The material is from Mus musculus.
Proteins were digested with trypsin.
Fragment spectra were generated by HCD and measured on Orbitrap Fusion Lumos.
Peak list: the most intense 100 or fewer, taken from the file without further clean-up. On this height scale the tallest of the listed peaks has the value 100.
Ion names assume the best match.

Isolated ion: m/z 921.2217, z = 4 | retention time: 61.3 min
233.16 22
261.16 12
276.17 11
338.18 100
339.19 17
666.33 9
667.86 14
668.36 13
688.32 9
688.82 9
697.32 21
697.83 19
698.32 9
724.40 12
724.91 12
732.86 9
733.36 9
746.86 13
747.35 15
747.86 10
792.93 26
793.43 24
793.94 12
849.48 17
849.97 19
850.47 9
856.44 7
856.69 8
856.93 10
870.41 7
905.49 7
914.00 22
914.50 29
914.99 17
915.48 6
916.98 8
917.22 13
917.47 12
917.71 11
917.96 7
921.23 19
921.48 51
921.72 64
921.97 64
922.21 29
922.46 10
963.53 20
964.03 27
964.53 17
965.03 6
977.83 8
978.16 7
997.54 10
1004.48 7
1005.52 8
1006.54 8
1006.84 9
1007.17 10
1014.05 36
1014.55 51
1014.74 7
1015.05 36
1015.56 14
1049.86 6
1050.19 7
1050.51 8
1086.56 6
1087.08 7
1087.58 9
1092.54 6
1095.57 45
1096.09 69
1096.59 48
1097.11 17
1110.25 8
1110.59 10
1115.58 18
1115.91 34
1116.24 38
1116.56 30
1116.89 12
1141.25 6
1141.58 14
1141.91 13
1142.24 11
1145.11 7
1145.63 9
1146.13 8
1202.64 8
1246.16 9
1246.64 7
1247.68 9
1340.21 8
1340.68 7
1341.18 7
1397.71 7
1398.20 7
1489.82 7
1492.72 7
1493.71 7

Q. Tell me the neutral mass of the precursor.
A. Using (m/z − 1.00728) × 4, the mass is 3680.858 Da.

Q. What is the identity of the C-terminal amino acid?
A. Arginine, written R.

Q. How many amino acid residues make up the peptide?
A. 32 residues long.

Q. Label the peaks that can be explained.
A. 233.16 is a_2; 261.16 is b_2; 276.17 is FK internal; 338.18 is y_2; 339.19 is y_2 13C; 666.33 is y_5; 667.86 is y_12++; 668.36 is y_12++ 13C; 688.32 is b_12-H2O++; 688.82 is b_12-H2O++ 13C; 697.32 is b_12++; 697.83 is b_12++ 13C; 698.32 is b_12++ 13C2; 724.40 is y_13++; 724.91 is y_13++ 13C; 746.86 is b_13++; 747.35 is b_13++ 13C; 747.86 is b_13++ 13C2; 792.93 is y_14++; 793.43 is y_14++ 13C; 793.94 is y_14++ 13C2; 849.48 is y_15++; 849.97 is y_15++ 13C; 850.47 is y_15++ 13C2; 870.41 is b_15-NH3++; 905.49 is y_16-NH3++; 914.00 is y_16++; 916.98 is parent-NH3++++; 917.22 is parent-NH3++++ 13C; 917.47 is parent-NH3++++ 13C2; 917.71 is parent-NH3++++ 13C3; 963.53 is y_17++; 964.03 is y_17++ 13C; 964.53 is y_17++ 13C2; 965.03 is y_17++ 13C3; 1004.48 is b_8; 1005.52 is y_18-NH3++; 1014.05 is y_18++; 1014.55 is y_18++ 13C; 1015.05 is y_18++ 13C2; 1015.56 is y_18++ 13C3; 1086.56 is y_19-H2O++; 1087.08 is y_19-NH3++; 1087.58 is y_19-NH3++ 13C; 1095.57 is y_19++; 1115.58 is b_30+++; 1115.91 is b_30+++ 13C; 1116.24 is b_30+++ 13C2; 1141.25 is y_30+++; 1141.58 is y_30+++ 13C; 1141.91 is y_30+++ 13C2; 1142.24 is y_30+++ 13C3; 1145.11 is y_20++; 1492.72 is b_13

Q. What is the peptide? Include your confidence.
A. FIFKESHDSTSNVYTVELHIGKVVLGDRGDYR (99%)